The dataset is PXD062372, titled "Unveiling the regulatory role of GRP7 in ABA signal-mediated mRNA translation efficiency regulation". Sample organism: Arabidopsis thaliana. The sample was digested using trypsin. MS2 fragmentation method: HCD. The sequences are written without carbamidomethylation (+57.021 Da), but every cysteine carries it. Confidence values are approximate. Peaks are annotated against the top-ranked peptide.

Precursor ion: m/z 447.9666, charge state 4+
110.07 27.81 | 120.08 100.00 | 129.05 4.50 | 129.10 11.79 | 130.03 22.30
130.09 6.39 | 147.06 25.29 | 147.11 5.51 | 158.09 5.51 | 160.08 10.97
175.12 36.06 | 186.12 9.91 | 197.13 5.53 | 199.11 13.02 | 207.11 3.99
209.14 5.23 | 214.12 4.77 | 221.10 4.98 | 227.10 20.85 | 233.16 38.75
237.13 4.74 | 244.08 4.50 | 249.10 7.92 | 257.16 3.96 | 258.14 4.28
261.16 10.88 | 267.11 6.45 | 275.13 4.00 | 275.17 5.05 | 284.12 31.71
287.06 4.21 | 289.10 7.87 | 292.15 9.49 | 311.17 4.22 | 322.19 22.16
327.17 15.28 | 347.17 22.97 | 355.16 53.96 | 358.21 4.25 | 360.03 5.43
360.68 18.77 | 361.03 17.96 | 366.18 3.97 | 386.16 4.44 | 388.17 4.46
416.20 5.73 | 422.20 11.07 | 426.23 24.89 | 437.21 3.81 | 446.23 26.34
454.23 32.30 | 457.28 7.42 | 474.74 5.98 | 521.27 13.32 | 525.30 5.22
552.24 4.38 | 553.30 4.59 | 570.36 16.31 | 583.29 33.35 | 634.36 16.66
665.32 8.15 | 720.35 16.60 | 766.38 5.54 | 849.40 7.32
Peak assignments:
110.07  imm(H)
158.09  y1-NH3
175.12  y1
186.12  int(NV-CO)
199.11  a2
209.14  int(HV-CO)
214.12  int(NV)
227.10  b2
237.13  int(HV)
249.10  int(EH-H2O)
267.11  int(EH)
275.13  int(HH)
284.12  b3
292.15  y5 2+
327.17  a4
347.17  y3
355.16  b4
360.68  y6 2+
366.18  int(VEH)
388.17  int(ICN)
416.20  y7-H2O 2+
426.23  a5
446.23  y4
454.23  b5
474.74  y8 2+
583.29  y5
720.35  y6
849.40  y7
Sequences that fit: {"PEGAVICNVEHHVGDR": "near certain, 99%"}
Modifications: only the fixed ones | Molecular formula: C74H117N25O25S | Calculated monoisotopic mass: 1787.8373 Da | Intensity explained: 51% | Backbone bonds with an ion: 11 of 15 | From protein: Large ribosomal subunit protein uL2x (RPL8C, Q42064) | Residues: 108-123 | Protein's organism: Arabidopsis thaliana | Measured neutral mass: 1787.837 Da